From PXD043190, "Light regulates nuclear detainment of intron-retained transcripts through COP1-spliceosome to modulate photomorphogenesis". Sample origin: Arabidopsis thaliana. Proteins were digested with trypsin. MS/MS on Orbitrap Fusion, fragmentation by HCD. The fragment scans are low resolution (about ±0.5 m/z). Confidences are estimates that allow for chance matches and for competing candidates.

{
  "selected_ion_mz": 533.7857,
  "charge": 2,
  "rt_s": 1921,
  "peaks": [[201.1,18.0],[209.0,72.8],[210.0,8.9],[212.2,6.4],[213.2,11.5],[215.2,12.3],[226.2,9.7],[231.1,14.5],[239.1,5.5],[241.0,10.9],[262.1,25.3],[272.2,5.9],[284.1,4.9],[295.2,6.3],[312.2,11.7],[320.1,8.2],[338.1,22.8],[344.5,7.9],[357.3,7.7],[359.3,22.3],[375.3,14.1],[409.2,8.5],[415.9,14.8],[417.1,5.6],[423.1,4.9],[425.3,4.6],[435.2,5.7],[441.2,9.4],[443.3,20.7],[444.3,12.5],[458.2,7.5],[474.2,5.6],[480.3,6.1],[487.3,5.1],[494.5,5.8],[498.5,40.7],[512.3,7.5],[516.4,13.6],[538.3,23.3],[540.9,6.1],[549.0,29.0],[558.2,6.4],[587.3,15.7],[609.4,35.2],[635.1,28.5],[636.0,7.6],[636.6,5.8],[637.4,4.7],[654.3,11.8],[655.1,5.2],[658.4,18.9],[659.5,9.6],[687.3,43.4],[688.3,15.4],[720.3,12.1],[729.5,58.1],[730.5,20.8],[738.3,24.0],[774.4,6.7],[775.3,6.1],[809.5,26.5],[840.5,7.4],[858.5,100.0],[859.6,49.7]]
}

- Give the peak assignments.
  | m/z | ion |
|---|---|
| 359.3 | y3+ |
| 474.2 | y4+ |
| 587.3 | y5+ |
| 658.4 | y6+ |
| 729.5 | y7+ |
| 858.5 | y8+ |
| 498.5 | y9++ |
| 209.0 | b2+ |
| 338.1 | b3+ |
| 409.2 | b4+ |
| 480.3 | b5+ |
| 840.5 | y8-H2O+ |
| 320.1 | b3-H2O+ |
| 659.5 | y6+ 13C |
| 730.5 | y7+ 13C |
| 859.6 | y8+ 13C |

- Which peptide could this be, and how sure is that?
  AHEAAIDALR, 99%

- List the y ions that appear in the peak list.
  y3, y4, y5, y6, y7, y8 and y9.

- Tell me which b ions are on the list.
  b2, b3, b4 and b5.

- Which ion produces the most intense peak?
  m/z 858.5 corresponds to y8+, i.e. the last 8 residues (EAAIDALR), charge 1+.

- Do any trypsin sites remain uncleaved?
  No site was missed.